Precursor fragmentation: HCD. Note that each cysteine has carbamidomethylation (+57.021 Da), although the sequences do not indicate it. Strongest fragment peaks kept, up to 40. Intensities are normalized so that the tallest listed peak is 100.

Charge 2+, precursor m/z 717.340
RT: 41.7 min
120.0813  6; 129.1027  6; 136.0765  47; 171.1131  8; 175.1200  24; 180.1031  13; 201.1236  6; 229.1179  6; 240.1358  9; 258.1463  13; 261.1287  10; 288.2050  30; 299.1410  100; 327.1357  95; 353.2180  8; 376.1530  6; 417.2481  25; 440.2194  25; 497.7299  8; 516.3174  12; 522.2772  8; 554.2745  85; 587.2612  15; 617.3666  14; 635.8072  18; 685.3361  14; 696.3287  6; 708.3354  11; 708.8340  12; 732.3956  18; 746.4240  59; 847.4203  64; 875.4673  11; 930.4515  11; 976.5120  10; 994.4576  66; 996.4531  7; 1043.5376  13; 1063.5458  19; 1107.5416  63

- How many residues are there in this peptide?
  Residues: 11.

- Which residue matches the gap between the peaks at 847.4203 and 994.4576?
  The observed gap, 147.0373, agrees with the residue mass of methionine (M) with oxidation, 147.0354.

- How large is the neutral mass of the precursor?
  In daltons, 1432.665, from (m/z − 1.00728) × 2.

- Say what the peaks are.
  175.12 -> y1, 288.21 -> y2, 417.25 -> y3, 516.32 -> y4, 617.37 -> y5, 732.40 -> y6, 847.42 -> y7, 994.46 -> y8, 497.73 -> y8++, 1107.54 -> y9, 554.27 -> y9++, 635.81 -> y10++, 327.14 -> b2, 440.22 -> b3, 587.26 -> b4, 1043.54 -> y9-CH4SO, 522.28 -> y9-CH4SO++, 299.14 -> a2, 685.34 -> precursor-CH4SO++, 708.34 -> precursor-H2O++, 201.12 -> int TV, 229.12 -> int VE, 261.13 -> int LM[+15.9949], 376.15 -> int LM[+15.9949]D, 136.08 -> imm. Y, 708.83 -> precursor-H2O++ isotope

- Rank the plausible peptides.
  YYLM[+15.9949]DDTVEIR
Conf.: confident, 99%